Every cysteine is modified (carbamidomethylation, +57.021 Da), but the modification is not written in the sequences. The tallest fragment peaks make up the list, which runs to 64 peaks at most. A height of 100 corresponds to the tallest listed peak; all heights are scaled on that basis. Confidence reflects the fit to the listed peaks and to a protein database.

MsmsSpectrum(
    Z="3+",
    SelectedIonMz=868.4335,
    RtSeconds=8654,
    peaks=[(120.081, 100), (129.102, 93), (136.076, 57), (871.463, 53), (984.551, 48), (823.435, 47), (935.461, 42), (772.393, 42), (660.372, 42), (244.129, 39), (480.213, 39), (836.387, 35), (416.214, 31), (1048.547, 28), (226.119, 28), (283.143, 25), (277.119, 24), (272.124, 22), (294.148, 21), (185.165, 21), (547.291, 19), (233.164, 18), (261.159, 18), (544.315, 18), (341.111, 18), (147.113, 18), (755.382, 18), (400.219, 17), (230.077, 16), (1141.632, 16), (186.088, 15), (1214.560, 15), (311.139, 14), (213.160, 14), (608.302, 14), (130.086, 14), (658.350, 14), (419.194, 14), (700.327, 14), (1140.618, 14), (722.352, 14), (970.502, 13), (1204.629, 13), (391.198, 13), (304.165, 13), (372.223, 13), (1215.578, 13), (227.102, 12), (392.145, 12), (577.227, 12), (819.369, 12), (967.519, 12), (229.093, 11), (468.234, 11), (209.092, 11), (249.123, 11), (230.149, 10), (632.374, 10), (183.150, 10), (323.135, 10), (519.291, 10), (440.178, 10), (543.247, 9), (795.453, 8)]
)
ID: KDGVFLYFEDNAGVIVNNKGEM[Oxidation]K - high
Mods: oxidation on M22
Calculated monoisotopic mass: 2602.2737 Da
Cleavages seen: 15 of 22
Protein: Large ribosomal subunit protein uL14 (RPL23, P62829)
Position in protein: 91-113
Species: Homo sapiens
Stretches of unproven order: K1-D2, G3-V4, E9-A12, G13-V14, G20-E21
Assigned peaks: F immonium 120.081 | y1-H2O 129.102 | y1-NH3 130.086 | Y immonium 136.076 | y1 147.113 | VI-CO internal 185.165 | NA internal 186.088 | VI internal 213.160 | b2-H2O 226.119 | b2-NH3 227.102 | NN internal 229.093 | DN internal 230.077 | y2-CH4SO 230.149 | FL-CO internal 233.164 | b2 244.129 | FL internal 261.159 | DGV internal 272.124 | y2-NH3 277.119 | b3-H2O 283.143 | y2 294.148 | GVF internal 304.165 | YF internal 311.139 | a4 372.223 | FED internal 392.145 | b4 400.219 | y4-CH4SO 416.214 | DGVF internal 419.194 | YFE internal 440.178 | y8^2+ 468.234 | y4 480.213 | a5 519.291 | b5 547.291 | y5 608.302 | a6 632.374 | y6-CH4SO 658.350 | b6 660.372 | b12^2+ 700.327 | y6 722.352 | y7-CH4SO 772.393 | y7-NH3 819.369 | b7 823.435 | y7 836.387 | y8-CH4SO 871.463 | y8 935.461 | b8 970.502 | y9-CH4SO 984.551 | y9 1048.547 | y11 1204.629

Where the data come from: Biological source: Homo sapiens. The sample: material: fibroblast cells; treatment: interleukin 1-beta; extract: nuclear protein fraction; method: data-dependent LC-MS/MS, Q Exactive, label-free. The enzyme used for digestion was trypsin. Precursors were fragmented using HCD.